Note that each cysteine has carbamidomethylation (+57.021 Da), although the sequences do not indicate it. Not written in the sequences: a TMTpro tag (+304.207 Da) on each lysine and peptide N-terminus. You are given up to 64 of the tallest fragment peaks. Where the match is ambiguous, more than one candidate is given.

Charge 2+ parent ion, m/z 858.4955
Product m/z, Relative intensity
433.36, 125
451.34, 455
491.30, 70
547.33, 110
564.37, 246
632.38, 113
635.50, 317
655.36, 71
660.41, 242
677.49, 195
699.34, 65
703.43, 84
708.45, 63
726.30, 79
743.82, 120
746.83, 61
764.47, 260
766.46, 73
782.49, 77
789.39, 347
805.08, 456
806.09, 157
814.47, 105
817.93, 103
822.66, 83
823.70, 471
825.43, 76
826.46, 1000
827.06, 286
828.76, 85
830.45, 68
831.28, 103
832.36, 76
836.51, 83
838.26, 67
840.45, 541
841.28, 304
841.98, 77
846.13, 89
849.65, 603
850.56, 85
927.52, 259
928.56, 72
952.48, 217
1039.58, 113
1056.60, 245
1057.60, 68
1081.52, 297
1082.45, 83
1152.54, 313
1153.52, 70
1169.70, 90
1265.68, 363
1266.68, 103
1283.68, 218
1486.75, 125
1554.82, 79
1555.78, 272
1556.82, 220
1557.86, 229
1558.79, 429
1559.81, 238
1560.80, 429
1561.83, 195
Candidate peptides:
* QNIEYEALK	0.99
Mods: only the fixed ones | Theoretical neutral mass: 1714.9751 Da | Mass error: +0.8 ppm | Share of listed intensity explained: 41% | Cleavages seen: 8 of 8 | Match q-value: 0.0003 | Protein: Intraflagellar transport protein 74 homolog (IFT74, Q96LB3) | Location: 522-530 | Neutral mass: 1714.976 Da | Residues the ladder does not order: none
Peak labels:
b1+ or y1-H2O+: 433.36
y1+: 451.34
b2+: 547.33
y2+: 564.37
a3+: 632.38
y3+: 635.50
b3+: 660.41
y4+: 764.47
b4+: 789.39
prec-H2O++: 849.65
y5+: 927.52
y5+ 13C: 928.56
b5+: 952.48
y6-NH3+: 1039.58
y6+: 1056.60
y6+ 13C: 1057.60
b6+: 1081.52
b6+ 13C: 1082.45
b7+: 1152.54
b7+ 13C: 1153.52
y7+: 1169.70
b8+: 1265.68
y8+: 1283.68

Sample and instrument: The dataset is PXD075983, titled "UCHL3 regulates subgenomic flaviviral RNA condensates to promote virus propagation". The sample originates from Homo sapiens. Conditions of this sample: strain: HEK293; material: streptavidin pulldown of cell lysate; extract: biotinylated proteins (BASU proximity labelling, streptavidin enrichment); mixed conditions: ZIKV sfRNA-BoxB or control RNA motif, Zika virus or mock infection. Protein cleavage by trypsin. Instrument = Q Exactive HF; fragmentation = CID. Low-resolution MS/MS; allow 0.5 m/z on fragment masses.